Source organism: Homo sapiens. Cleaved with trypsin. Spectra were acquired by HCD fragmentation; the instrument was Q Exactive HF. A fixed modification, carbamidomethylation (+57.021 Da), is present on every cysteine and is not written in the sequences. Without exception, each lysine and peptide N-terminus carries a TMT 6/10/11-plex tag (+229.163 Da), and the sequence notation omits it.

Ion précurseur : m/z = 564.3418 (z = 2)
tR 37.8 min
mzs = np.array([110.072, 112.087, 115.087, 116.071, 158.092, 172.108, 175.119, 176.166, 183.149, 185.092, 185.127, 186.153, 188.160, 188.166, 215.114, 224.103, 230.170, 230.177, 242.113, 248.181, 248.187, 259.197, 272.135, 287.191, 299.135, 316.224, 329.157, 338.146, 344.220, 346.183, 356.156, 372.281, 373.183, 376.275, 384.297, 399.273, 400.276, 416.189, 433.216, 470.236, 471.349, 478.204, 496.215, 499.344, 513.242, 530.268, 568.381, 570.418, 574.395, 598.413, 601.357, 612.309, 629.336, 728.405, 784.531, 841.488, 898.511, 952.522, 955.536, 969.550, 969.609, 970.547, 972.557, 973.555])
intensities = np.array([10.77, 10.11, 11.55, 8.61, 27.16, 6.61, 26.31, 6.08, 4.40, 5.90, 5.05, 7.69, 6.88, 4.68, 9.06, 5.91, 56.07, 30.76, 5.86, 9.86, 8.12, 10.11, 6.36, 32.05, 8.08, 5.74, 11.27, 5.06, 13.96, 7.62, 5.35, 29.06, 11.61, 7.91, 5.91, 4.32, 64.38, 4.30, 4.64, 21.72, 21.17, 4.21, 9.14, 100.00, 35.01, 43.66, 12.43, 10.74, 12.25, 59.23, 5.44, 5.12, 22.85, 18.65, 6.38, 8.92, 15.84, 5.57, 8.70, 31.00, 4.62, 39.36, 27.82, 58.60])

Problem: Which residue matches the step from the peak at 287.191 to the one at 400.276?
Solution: Gap: 113.085 | Match: leucine or isoleucine (L/I) | Residue mass: 113.084

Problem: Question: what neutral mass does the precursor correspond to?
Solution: 1126.669 Da, where the mass equals 2 times (m/z − 1.00728).

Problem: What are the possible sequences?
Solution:
#1 GLVVPSGGGR - firm

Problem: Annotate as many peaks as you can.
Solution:
499.344,b3
400.276,b2
598.413,b4
230.170,intact tag
530.268,y6
513.242,y6-NH3
287.191,b1
372.281,a2
158.092,y1-NH3
175.119,y1
629.336,y7
471.349,a3
728.405,y8
329.157,y4-NH3
570.418,a4
112.087,imm(R-NH3)
259.197,a1
215.114,y2-NH3
841.488,y9
299.135,int(PSGG)
346.183,y4
272.135,y3-NH3
224.103,int(PSG-H2O)
185.092,int(PS)
242.113,int(PSG)
356.156,int(PSGGG)
612.309,y7-NH3
433.216,y5
416.189,y5-NH3

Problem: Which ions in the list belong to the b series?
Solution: b1, b2, b3 and b4.

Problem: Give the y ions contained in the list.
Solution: y1, y4, y5, y6, y7, y8 and y9.